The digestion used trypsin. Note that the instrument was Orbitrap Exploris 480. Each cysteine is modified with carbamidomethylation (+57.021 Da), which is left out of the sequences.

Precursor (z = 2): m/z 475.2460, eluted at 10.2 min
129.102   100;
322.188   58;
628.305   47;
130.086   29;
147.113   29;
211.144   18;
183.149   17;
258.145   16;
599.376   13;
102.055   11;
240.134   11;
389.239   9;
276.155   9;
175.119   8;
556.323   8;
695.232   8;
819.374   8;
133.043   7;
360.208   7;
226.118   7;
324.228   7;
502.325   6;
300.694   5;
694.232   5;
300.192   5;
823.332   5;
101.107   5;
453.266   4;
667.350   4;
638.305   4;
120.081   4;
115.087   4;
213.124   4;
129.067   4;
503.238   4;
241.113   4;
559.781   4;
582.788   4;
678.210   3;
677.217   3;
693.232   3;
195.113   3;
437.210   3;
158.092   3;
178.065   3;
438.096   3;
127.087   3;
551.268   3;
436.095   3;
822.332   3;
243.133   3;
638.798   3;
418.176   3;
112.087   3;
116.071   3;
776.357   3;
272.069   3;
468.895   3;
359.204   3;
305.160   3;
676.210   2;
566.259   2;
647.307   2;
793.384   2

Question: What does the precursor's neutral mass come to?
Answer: Result 948.477 Da; calc: (m/z − 1.00728) × 2.

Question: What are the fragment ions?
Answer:
175.12  y1 +R
322.19  y2 +F
437.21  y3 +D
566.26  y4 +E
793.38  y6 +LN
628.31  b5
158.09  y1-NH3
305.16  y2-NH3
776.36  y6-NH3
102.06  immonium E
112.09  immonium R-NH3
120.08  immonium F

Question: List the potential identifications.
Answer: RLNEDFR
Confidence: 95%